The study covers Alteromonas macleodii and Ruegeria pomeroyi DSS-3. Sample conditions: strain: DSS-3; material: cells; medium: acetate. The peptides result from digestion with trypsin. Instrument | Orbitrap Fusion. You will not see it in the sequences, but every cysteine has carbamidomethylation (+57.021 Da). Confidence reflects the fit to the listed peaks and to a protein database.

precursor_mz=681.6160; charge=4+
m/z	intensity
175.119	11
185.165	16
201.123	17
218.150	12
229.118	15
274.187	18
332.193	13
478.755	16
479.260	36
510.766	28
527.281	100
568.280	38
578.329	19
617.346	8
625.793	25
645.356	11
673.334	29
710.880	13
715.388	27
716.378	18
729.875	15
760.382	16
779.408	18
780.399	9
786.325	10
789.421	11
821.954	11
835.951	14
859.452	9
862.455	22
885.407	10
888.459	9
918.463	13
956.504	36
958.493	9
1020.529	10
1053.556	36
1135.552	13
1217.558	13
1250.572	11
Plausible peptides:
#1 VLKGEAPNTERPGAHLPPVDLEEVR | probable
Modifications: none
Molecular formula: C119H195N35O38
Matched intensity: 48%
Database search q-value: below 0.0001
Protein's organism: Ruegeria pomeroyi
Precursor neutral mass: 2722.435 Da
Annotated peaks:
m/z 527.281: y9++
m/z 956.504: y8
m/z 1053.556: y9
m/z 274.187: y2
m/z 716.378: y13++
m/z 779.408: b15++
m/z 201.123: internal DL-CO
m/z 760.382: y6
m/z 478.755: y8++
m/z 185.165: a2
m/z 229.118: internal DL
m/z 835.951: b16++
m/z 710.880: b14++
m/z 645.356: y5
m/z 175.119: y1
m/z 859.452: y7